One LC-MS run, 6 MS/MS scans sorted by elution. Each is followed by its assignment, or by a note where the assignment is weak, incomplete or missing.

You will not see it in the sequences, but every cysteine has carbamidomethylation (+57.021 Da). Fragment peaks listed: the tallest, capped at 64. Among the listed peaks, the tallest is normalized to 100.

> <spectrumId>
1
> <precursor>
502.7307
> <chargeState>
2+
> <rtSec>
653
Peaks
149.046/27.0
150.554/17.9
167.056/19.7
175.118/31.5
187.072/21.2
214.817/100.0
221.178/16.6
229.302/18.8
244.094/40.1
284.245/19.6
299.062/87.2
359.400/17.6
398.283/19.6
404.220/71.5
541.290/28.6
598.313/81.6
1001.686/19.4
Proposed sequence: ADGYGHGATR (prob. 99%)
Explained peaks: y1 = 175.118, y4 = 404.220, y5 = 541.290, y6 = 598.313, b2 = 187.072, b3 = 244.094

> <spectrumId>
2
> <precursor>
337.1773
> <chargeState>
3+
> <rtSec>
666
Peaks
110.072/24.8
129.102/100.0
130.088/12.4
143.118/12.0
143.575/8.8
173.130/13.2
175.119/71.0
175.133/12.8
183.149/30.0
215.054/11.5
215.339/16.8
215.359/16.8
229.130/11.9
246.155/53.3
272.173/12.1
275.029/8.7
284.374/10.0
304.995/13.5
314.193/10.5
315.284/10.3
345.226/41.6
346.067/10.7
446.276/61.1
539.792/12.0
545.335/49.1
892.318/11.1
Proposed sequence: NQHGEVVAR (prob. 90%)
Explained peaks: y1 = 175.119, y2 = 246.155, y3 = 345.226, y2-NH3 = 229.130, imm H = 110.072

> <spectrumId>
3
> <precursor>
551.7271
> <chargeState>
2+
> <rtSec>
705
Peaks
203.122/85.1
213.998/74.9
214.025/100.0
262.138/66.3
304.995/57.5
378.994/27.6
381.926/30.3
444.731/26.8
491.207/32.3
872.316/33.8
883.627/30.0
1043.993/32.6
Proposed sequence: MVDEHGGDDK (prob. 60%); else something else (prob. 40%)
Explained peaks: y2 = 262.138, y5 = 491.207, a2 = 203.122

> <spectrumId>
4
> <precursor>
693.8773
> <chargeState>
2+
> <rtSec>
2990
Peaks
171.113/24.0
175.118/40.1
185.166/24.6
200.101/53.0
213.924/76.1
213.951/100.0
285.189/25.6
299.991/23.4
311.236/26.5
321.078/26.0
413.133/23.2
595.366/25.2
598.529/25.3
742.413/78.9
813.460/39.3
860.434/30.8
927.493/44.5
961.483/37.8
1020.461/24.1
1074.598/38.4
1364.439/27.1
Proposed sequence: AAGLFNAPASQLAR (prob. 90%)
Explained peaks: y1 = 175.118, y7 = 742.413, y8 = 813.460, y9 = 927.493, b3 = 200.101

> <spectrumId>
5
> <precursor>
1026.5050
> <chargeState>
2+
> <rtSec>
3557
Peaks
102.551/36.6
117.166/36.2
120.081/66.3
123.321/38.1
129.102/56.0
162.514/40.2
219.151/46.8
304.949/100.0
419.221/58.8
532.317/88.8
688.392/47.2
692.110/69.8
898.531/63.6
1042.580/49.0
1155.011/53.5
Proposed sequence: VFTDSDGNFGNPLGVINASK (prob. 60%); else something else (prob. 40%)
Explained peaks: y4 = 419.221, y5 = 532.317, y7 = 688.392, y9 = 898.531, y1-H2O = 129.102, a2 = 219.151, imm F = 120.081

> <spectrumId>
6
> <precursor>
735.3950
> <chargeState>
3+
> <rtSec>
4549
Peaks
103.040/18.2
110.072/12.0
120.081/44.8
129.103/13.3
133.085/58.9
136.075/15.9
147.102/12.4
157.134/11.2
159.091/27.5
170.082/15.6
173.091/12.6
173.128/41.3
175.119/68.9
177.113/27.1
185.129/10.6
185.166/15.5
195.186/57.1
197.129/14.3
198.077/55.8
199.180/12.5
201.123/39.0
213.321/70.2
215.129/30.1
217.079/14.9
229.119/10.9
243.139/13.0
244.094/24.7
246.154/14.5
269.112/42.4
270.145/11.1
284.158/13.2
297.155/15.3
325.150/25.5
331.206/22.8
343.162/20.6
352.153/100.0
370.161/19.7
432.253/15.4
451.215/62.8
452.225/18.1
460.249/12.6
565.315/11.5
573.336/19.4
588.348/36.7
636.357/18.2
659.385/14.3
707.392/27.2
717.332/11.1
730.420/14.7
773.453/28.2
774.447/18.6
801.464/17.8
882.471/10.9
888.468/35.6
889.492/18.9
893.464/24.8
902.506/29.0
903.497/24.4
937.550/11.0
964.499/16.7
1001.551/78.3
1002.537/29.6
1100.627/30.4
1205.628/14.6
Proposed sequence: SLLDTDAALVGALAWAAFTAAR (prob. 90%)
Explained peaks: y1 = 175.119, y2 = 246.154, y5 = 565.315, y6 = 636.357, y7 = 707.392, y8 = 893.464, y9 = 964.499, y12 = 1205.628, y18++ = 888.468, y20++ = 1002.537, b2 = 201.123, b9-H2O = 882.471, a2 = 173.128, imm F = 120.081, imm W = 159.091

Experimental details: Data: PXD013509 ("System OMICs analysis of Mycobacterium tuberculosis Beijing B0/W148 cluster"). The sample was obtained from Mycobacterium tuberculosis. Experimental condition: material: cells; medium: Middlebrook 7H9 with OADC; extract: whole-cell lysate, in-gel trypsin digest. enzyme=trypsin. Instrument used: Q Exactive.